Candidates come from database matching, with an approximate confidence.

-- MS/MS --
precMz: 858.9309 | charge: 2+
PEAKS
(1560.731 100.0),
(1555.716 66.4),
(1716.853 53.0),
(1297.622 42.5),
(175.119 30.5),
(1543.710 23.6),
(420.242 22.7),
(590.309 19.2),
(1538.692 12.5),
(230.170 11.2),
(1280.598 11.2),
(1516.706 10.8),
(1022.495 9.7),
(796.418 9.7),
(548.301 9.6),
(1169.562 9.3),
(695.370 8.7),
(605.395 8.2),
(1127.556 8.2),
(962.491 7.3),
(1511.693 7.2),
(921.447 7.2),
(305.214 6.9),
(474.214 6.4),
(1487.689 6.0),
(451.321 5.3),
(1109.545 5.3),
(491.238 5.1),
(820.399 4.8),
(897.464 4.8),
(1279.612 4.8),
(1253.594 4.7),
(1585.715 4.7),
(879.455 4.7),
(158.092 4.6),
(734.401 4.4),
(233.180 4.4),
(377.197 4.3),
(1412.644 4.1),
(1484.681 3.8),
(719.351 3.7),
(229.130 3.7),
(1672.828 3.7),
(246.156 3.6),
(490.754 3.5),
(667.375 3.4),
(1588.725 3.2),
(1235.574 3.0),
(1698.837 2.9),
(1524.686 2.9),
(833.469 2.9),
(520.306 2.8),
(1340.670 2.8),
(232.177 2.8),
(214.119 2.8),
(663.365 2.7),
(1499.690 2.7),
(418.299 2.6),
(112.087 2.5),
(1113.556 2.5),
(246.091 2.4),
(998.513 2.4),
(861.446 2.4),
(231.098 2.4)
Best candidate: (tmtpro)-DQFTTTEVNMAR - 99%
Mods: a TMTpro tag on the N-terminus
Theoretical neutral mass: 1715.8473 Da
Mass error: -0.0 ppm
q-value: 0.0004
Protein: Prefoldin subunit 3 (VBP1, P61758)
Residues: 167-178
Organism: Homo sapiens
Precursor neutral mass: 1715.847 Da
Order taken from the database: none
Matched peaks:
| m/z | ion |
|---|---|
| 175.119 | y1 +R |
| 246.156 | y2 +A |
| 377.197 | y3 +M |
| 491.238 | y4 +N |
| 590.309 | y5 +V |
| 719.351 | y6 +E |
| 820.399 | y7 +T |
| 921.447 | y8 +T |
| 1022.495 | y9 +T |
| 1169.562 | y10 +F |
| 1297.622 | y11 +Q |
| 420.242 | b1 +(tmtpro)-D |
| 548.301 | b2 +Q |
| 695.370 | b3 +F |
| 796.418 | b4 +T |
| 897.464 | b5 +T |
| 998.513 | b6 +T |
| 1127.556 | b7 +E |
| 1340.670 | b9 +VN |
| 158.092 | y1-NH3 |
| 229.130 | y2-NH3 |
| 474.214 | y4-NH3 |
| 1279.612 | y11-H2O |
| 1280.598 | y11-NH3 |
| 879.455 | b5-H2O |
| 1109.545 | b7-H2O |
| 520.306 | a2 |
| 667.375 | a3 |
| 1716.853 | precursor |
| 112.087 | imm. R-NH3 |
| 305.214 | cleaved tag |

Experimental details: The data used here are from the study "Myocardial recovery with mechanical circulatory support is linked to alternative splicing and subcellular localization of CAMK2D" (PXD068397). Material from Homo sapiens was analysed. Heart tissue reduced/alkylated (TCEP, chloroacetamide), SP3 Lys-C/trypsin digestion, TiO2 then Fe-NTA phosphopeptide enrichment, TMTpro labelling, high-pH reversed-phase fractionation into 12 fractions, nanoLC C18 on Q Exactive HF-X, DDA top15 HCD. Enzyme: trypsin. Spectra from Q Exactive HF-X. The peak lists were processed by MaxQuant, which moves fragments of known charge to their 1+ m/z.